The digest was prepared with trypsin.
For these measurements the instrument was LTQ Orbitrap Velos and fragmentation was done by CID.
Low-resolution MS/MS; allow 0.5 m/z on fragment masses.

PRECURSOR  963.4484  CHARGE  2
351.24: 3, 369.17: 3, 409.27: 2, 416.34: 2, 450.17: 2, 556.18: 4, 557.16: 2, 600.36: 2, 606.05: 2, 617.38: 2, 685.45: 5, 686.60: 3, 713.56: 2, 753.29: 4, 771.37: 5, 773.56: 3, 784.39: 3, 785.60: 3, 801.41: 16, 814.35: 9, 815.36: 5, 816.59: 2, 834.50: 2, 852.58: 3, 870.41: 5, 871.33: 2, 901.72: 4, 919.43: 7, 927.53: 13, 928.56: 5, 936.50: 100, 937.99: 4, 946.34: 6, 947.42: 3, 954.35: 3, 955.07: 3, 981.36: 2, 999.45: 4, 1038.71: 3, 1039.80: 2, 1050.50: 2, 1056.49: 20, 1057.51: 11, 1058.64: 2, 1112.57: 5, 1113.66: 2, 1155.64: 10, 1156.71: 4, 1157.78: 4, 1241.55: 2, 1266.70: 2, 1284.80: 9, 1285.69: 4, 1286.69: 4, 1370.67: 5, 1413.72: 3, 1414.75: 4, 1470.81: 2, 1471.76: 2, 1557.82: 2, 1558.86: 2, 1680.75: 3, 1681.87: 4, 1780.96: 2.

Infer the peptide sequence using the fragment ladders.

Given a precursor m/z of 963.4484 and a charge of 2+, the neutral mass equals 1924.882 Da.

y series (read from the C-terminus; start 19.018, water plus a proton):
y 409.27: +390.25 = a gap, not read here
y 685.45: +276.18 = possibly E + F, or E + M(+15.99), or L/I + Y
y 814.35: +128.90 = E
y 927.53: +113.18 = L/I
y 1056.49: +128.96 = E
y 1155.64: +99.15 = V
y 1284.80: +129.16 = E
y 1413.72: +128.92 = E
y 1470.81: +57.09 = G
y 1557.82: +87.01 = S
Gap between the last y ion and the whole peptide (MH+): 368.07 = a gap, not read here

b ladder, starting at 1.007 for a proton, read from the N-terminus:
b 369.17: +368.16 = a gap, not read here
b 771.37: +402.20 = a gap, not read here
b 870.41: +99.04 = V
b 999.45: +129.04 = E
b 1112.57: +113.12 = L/I
b 1241.55: +128.98 = E
b 1370.67: +129.12 = E
b 1680.75: +310.08 = possibly F + Y, or M(+15.99) + Y
Last b -> MH+ - H2O (whole peptide): 227.13 = possibly A + R, or K/Q + V, or L/I + N

The complement of y 409.27 lies 146.96 from b 1370.67: F
The complement of y 409.27 lies 163.12 from b 1680.75: Y

What the steps support is (368.16 Da)SGEEVELEEFY(227.13 Da); they leave the rest open. L = Leu or Ile.

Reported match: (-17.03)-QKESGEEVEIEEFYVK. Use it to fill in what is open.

368.16: (-17.03)-QKE, 368.170 by calculation
227.13: VK, 227.163 by calculation
The whole peptide comes to 1924.894 Da, against 1924.882 measured.

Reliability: near certain
Ions assigned:
mz,ion
351.24,b3-18
369.17,b3
409.27,y3
685.45,y5
753.29,b7-18
771.37,b7
814.35,y6
815.36,y6 isotope
870.41,b8
871.33,b8 isotope
927.53,y7
928.56,y7 isotope
999.45,b9
1056.49,y8
1057.51,y8 isotope
1112.57,b10
1113.66,b10 isotope
1155.64,y9
1156.71,y9 isotope
1241.55,b11
1266.70,y10-18
1284.80,y10
1285.69,y10 isotope
1370.67,b12
1413.72,y11
1470.81,y12
1471.76,y12 isotope
1557.82,y13
1558.86,y13 isotope
1680.75,b14